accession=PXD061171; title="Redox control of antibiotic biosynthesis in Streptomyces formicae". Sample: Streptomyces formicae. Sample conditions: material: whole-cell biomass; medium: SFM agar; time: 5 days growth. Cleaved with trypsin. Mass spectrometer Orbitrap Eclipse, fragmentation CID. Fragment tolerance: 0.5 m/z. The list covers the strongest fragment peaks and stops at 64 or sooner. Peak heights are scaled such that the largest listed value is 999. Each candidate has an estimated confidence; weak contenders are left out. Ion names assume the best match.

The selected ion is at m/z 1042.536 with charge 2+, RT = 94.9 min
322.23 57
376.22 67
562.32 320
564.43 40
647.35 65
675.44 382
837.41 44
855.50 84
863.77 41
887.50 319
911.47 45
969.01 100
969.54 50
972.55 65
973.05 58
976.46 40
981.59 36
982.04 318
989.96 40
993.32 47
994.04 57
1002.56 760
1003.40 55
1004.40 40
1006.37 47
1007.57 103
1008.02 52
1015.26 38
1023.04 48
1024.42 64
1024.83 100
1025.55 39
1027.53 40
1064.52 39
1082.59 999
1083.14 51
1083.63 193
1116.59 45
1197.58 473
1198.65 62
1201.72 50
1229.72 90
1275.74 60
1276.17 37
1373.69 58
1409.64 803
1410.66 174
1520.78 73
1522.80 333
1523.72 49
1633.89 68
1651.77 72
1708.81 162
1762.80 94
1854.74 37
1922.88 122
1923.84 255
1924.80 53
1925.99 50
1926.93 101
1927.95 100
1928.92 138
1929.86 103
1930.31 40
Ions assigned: 322.23 y2 | 564.43 y4 | 855.50 y7 | 1082.59 y10 | 1197.58 y11 | 1409.64 y13 | 1522.80 y14 | 1651.77 y15 | 1708.81 y16 | 376.22 b1 | 562.32 b3 | 675.44 b4 | 887.50 b6 | 1002.56 b7 | 1116.59 b9 | 1229.72 b10 | 1373.69 b12 | 1520.78 b13 | 1633.89 b14 | 1762.80 b15 | 837.41 y7-H2O | 1007.57 y9-H2O | 1064.52 y10-H2O | 647.35 a4 | 1201.72 a10 | 1003.40 b7 isotope | 1198.65 y11 isotope | 1410.66 y13 isotope | 1523.72 y14 isotope
Candidates, best first:
#1 [+304.2071]-AGELPDDGGISGFLEFR (99%)
Molecular formula: C87[13C]7H143N21[15N]2O30
Bonds covered: 12 of 16
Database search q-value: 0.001
Protein match: Siderophore biosynthesis non-ribosomal peptide synthetase modules (KY5_3423, A0A291Q9R1)
Taxon: Streptomyces formicae
Neutral mass: 2083.057 Da
Residues whose order the peaks leave open: P5-D6, S11-G12, F16-R17